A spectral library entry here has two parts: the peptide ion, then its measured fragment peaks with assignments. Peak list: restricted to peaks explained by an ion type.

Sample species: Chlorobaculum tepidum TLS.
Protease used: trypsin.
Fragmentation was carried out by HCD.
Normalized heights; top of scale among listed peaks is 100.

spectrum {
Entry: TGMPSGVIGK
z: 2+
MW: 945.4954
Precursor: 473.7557
185.0917 <5%> PS internal
186.1236 <3%> y2-H2O
204.1340 <19%> y2
224.1028 <4%> PSG-H2O internal
226.1189 <2%> SGV-H2O internal
242.1130 <11%> PSG internal
244.1288 <4%> SGV internal
272.1069 <3%> b3-H2O
290.1159 <6%> b3
299.2076 <2%> y3-H2O
317.2183 <27%> y3
329.1999 <38%> y7 2+
341.1815 <41%> PSGV internal
357.2135 <3%> SGVI internal
454.2660 <20%> PSGVI internal
511.2866 <3%> PSGVIG internal
560.3404 <23%> y6
639.3811 <5%> y7-H2O
657.3929 <100%> y7
788.4318 <6%> y8
845.4525 <4%> y9
}
Confidence: 0.99

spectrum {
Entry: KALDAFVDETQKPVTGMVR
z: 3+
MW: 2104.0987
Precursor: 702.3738
182.1287 <2%> b2-H2O
183.1126 <3%> b2-NH3
185.1284 <3%> AL internal
197.1281 <4%> PV internal
200.1392 <4%> b2
201.1232 <3%> VT internal
219.1127 <3%> AF internal
229.1179 <3%> LD internal
230.1132 <4%> TQ internal
245.0767 <4%> DE internal
257.1608 <4%> y2-NH3
295.2127 <3%> b3-H2O
300.1555 <8%> ALD internal
313.2233 <3%> b3
318.1810 <2%> AFV internal
334.1399 <4%> DAF internal
371.1922 <2%> ALDA internal
380.2130 <2%> y7 2+
410.2395 <3%> b4-H2O
428.2512 <4%> b4
433.2084 <3%> DAFV internal
444.2593 <2%> y8 2+
462.2488 <6%> y4
499.2875 <3%> b5
563.2972 <10%> y5
646.3562 <5%> b6
662.3651 <6%> y6
680.8474 <2%> y12 2+
696.7000 <2%> precursor-NH3 3+
730.3850 <4%> y13 2+
742.3931 <4%> y7-NH3
745.4236 <7%> b7
759.4178 <100%> y7
803.9133 <3%> y14 2+
804.4144 <3%> y14 2+ 13C
839.4347 <5%> y15 2+
860.4490 <7%> b8
887.5131 <15%> y8
896.9492 <5%> y16 2+
953.4903 <4%> y17 2+
953.9906 <6%> y17 2+ 13C
989.0096 <4%> y18 2+
989.5024 <8%> b9
1015.5688 <6%> y9
1072.5334 <2%> b10-H2O
1090.5403 <3%> b10
1116.6187 <8%> y10
1218.6001 <5%> b11
1245.6575 <4%> y11
1342.6722 <2%> y12-H2O
1360.6886 <12%> y12
1459.7555 <5%> y13
}
Confidence: 0.99

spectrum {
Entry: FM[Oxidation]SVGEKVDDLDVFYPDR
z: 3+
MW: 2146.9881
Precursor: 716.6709
231.1126 <16%> b2-CH4SO
295.1109 <31%> b2
364.1328 <14%> b3-H2O
370.1723 <25%> y3-NH3
382.1428 <14%> b3
387.1989 <52%> y3
550.2623 <60%> y4
697.3304 <100%> y5
741.3627 <11%> y12 2+
796.3983 <61%> y6
872.3996 <11%> b15-H2O 2+
911.4251 <52%> y7
927.4480 <18%> y16 2+
1024.5083 <16%> y8
1139.5361 <18%> y9
1254.5623 <37%> y10
1353.6309 <30%> y11
}
Confidence: 0.99